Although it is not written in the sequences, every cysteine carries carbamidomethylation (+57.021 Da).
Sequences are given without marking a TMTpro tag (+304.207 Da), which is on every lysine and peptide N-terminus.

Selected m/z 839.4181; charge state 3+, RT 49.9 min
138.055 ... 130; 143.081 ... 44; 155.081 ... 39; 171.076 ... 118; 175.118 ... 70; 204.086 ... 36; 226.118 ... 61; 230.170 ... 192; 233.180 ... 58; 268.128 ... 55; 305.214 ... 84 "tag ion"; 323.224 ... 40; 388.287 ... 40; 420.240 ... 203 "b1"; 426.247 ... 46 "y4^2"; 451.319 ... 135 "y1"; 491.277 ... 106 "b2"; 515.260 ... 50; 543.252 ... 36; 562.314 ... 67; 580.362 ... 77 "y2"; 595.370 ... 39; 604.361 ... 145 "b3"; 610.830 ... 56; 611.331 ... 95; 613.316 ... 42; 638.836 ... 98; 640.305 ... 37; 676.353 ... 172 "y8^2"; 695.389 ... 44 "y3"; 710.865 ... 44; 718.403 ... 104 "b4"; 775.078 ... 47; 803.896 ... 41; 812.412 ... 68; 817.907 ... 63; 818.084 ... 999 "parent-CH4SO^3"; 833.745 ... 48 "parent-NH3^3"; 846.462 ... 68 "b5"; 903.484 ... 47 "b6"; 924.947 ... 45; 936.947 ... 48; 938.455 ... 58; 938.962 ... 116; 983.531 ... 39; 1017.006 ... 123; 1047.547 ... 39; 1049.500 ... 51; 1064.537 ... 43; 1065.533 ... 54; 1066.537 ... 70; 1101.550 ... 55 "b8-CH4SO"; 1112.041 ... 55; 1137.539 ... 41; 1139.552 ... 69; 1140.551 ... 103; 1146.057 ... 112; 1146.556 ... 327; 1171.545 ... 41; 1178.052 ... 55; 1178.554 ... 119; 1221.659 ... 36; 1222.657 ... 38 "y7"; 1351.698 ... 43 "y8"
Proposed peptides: {"DAINQGM(ox)DEELERDEK": "very strong, 99%"}
Mods: oxidation on M7
Chemical formula: C91[13C]14H172N24[15N]4O40S
Monoisotopic mass: 2515.2357 Da
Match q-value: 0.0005
From protein: Pyruvate dehydrogenase E1 component subunit beta, mitochondrial (PDHB, P11177)
Protein positions: 37-52
Species: Homo sapiens
Observed mass: 2515.232 Da
Order not shown by the fragments: M7-D8, E10-E12

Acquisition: Organism: Homo sapiens. The enzyme used for digestion was trypsin. Run on Orbitrap Exploris 480, fragmented with HCD.